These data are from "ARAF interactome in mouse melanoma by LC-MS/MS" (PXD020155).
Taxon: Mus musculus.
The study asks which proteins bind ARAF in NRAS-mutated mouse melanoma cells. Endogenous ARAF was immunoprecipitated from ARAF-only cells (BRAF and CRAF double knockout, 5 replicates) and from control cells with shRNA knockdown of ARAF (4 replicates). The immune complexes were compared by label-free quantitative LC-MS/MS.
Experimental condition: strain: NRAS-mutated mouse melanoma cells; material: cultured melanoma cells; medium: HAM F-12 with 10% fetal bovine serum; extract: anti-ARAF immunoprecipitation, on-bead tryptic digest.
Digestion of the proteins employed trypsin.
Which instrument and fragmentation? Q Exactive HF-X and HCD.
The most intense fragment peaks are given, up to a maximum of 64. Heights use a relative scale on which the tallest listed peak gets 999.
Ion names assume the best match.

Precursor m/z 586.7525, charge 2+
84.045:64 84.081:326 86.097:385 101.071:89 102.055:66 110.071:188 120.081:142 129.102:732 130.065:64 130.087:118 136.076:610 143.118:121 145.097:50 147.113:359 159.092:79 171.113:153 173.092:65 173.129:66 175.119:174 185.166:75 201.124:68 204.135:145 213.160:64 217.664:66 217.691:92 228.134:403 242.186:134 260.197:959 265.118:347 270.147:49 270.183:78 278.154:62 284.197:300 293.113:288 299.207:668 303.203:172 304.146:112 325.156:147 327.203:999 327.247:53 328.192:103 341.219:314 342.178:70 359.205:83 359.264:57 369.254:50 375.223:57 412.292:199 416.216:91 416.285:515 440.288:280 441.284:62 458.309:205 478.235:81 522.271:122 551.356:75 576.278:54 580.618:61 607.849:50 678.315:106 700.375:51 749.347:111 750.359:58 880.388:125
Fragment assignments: 147.113 = y1 +K, 278.154 = y2 +M, 478.235 = y4 +AE, 304.146 = y5++ +E, 678.315 = y6 +A, 749.347 = y7 +A, 880.388 = y8 +M, 293.113 = b2 +YE, 129.102 = y1-H2O, 130.087 = y1-NH3, 265.118 = a2, 84.045 = imm E-H2O, 84.081 = imm K-NH3, 102.055 = imm E, 136.076 = imm Y
Proposed sequence: YEMAAEAEMK, very strong, 99%
Modified residues: none
Chemical formula: C49H77N11O18S2
Calculated mass: 1171.4889 Da
Precursor mass error: +1.3 ppm
Explained intensity: 29%
Cleavages seen: 7 of 9
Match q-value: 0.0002
Species: Mus musculus
Precursor neutral mass: 1171.490 Da